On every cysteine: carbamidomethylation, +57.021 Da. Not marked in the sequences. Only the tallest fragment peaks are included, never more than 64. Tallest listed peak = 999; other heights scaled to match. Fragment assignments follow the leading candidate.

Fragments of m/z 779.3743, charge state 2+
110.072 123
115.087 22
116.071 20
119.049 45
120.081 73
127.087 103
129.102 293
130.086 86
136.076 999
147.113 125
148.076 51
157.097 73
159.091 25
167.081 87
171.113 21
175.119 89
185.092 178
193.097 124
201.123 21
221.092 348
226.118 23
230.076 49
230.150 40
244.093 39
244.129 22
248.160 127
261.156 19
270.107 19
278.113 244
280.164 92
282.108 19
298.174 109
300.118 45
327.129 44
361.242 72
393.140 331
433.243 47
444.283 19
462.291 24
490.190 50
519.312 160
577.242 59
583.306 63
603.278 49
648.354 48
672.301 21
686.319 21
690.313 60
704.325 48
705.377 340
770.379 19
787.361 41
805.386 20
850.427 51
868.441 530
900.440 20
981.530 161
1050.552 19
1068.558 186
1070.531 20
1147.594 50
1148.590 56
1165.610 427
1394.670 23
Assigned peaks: immonium Y 136.076, y_8 868.441, y_11 1165.610, b_2 221.092, y_7 705.377, b_4 393.140, y_1-H2O 129.102, b_3 278.113, y_10 1068.558, internal PS 185.092, y_9 981.530, y_5 519.312, y_2 248.160, y_1 147.113, a_2 193.097, internal PSI 298.174, internal PSI-H2O 280.164, internal PS-H2O 167.081, y_1-NH3 130.086, internal PS-CO 157.097, y_3 361.242, y_11^2 583.306, b_7 690.313, y_11-NH3 1148.590, y_8-H2O 850.427, b_5 490.190, y_11-H2O 1147.594, internal GGD 230.076, y_6 648.354, internal DPS 300.118, internal GGDP 327.129, y_2-H2O 230.150, internal GEG 244.093, y_4 462.291, y_14 1394.670, internal SI 201.123, b_7-H2O 672.301, y_4-H2O 444.283, internal GDP 270.107, internal DPS-H2O 282.108, prec-H2O^2 770.379, y_10-H2O 1050.552
Ranking:
- YGGDPSIYGEGTLTK | 99%
Mods: none | Elemental formula: C69H104N16O25 | Theoretical neutral mass: 1556.7359 Da | Precursor error: -1.2 ppm | Matched intensity: 86% | Backbone bonds with an ion: 14 of 14 | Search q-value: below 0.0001 | Protein's organism: Dreissena polymorpha | Precursor neutral mass: 1556.734 Da | Order not fixed by the main ion series: none

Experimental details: This sample is of Dreissena polymorpha origin. Peptides were generated by digestion with trypsin. MS instrument: Q Exactive.